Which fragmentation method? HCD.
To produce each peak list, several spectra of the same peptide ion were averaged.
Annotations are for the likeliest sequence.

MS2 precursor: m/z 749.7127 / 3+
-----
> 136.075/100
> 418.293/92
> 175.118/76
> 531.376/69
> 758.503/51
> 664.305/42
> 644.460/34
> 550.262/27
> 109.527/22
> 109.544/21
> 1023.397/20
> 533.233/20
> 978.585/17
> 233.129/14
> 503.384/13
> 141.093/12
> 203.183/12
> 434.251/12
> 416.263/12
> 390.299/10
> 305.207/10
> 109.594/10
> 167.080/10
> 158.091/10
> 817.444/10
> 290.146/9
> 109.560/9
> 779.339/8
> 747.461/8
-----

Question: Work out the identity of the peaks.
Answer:
136.075  Imm-Y
158.091  y1-NH3
175.118  y1
290.146  y2
305.207  intact tag
390.299  a1
418.293  b1
503.384  a2
531.376  b2
533.233  y4-NH3
550.262  y4
644.460  b3
664.305  y5
758.503  b4
779.339  y6
978.585  b6
1023.397  y8

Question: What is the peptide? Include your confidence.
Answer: (itraq8)-LLLNYGFVDEDNPYDR (99%)

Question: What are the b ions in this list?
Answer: b1, b2, b3, b4 and b6.

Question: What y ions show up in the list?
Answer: y1, y2, y4, y5, y6 and y8.

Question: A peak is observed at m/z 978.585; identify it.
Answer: Peak at m/z 978.585, assigned b6: the first 6 residues (LLLNYG), charge 1+.